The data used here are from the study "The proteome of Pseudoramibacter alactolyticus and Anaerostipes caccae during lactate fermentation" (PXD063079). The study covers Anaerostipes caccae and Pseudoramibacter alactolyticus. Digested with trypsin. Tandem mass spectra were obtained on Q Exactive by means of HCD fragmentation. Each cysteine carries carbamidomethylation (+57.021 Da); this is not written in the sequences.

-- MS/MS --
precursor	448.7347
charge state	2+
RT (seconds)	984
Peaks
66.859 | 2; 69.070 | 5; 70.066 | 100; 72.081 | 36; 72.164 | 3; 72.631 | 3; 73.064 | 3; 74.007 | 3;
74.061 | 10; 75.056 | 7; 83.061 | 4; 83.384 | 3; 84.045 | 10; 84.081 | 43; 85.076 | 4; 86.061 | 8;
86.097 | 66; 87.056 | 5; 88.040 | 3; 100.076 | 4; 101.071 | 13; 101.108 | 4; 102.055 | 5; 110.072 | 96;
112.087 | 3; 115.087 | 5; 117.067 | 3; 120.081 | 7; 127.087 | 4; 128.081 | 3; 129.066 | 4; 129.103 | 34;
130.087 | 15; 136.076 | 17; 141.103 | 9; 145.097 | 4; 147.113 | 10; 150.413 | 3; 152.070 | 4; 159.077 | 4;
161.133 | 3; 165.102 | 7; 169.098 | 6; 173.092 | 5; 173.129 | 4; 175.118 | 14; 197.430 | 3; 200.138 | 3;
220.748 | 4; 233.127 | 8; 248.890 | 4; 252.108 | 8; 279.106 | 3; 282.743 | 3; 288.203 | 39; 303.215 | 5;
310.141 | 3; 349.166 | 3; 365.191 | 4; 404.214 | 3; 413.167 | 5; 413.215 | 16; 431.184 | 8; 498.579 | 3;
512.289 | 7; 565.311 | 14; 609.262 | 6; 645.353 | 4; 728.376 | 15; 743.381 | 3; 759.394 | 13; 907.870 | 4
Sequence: HNIEDIR
Estimated probability: 0.70
Runners-up: APYFDRK 0.15
Different peptides fit this precursor.
Precursor neutral mass: 895.455 Da
What each peak is (first sequence): Imm-E-H2O 84.045 | Imm-L/I 86.097 | Imm-N 87.056 | Imm-D 88.040 | Imm-E 102.055 | Imm-H 110.072 | Imm-R-NH3 112.087 | y1 175.118 | b2 252.108 | y2 288.203 | b3 365.191 | b5 609.262 | y5 645.353 | y6 759.394